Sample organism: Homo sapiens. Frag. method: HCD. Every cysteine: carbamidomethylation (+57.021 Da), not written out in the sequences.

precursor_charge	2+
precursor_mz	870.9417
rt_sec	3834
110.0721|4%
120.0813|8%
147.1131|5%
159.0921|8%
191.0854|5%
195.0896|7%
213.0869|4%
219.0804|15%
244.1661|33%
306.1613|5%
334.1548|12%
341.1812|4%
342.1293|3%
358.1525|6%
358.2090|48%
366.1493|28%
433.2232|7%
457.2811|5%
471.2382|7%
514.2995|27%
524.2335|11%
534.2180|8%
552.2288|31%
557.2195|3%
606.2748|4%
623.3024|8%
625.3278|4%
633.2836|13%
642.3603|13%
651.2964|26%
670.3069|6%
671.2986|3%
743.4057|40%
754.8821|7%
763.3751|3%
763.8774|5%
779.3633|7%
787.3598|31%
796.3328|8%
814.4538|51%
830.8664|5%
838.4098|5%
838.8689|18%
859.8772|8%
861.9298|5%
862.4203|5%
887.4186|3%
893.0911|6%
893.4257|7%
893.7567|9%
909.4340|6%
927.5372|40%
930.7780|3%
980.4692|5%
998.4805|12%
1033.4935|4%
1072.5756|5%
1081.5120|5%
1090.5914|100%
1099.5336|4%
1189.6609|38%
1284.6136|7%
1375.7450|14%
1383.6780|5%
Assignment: SMFWVYLATQGVNPK (0.99)
PTMs: none | Monoisotopic mass: 1739.8705 Da | Mass error: -1.0 ppm | Protein: Nuclear nucleic acid-binding protein C1D (C1D, Q13901) | Order not shown by the fragments: S1-M2, Y6-A8
Annotated peaks: y1+ at 147.1131, y2+ at 244.1661, y3+ at 358.2090, y4+ at 457.2811, y5+ at 514.2995, y6+ at 642.3603, y7+ at 743.4057, y10+ at 1090.5914, y11+ at 1189.6609, y12+ at 1375.7450, b2+ at 219.0804, b3+ at 366.1493, b4+ at 552.2288, b5+ at 651.2964, b8+ at 998.4805, b9+ at 1099.5336, b11+ at 1284.6136, b12+ at 1383.6780, y3-NH3+ at 341.1812, y6-NH3+ at 625.3278, y10-H2O+ at 1072.5756, b4-H2O+ at 534.2180, b5-H2O+ at 633.2836, b7-H2O+ at 909.4340, b8-H2O+ at 980.4692, b9-H2O+ at 1081.5120, a2+ at 191.0854, a4+ at 524.2335, a5+ at 623.3024, internal FW-CO at 306.1613, internal FW at 334.1548, internal FWV at 433.2232, Imm-F at 120.0813, Imm-W at 159.0921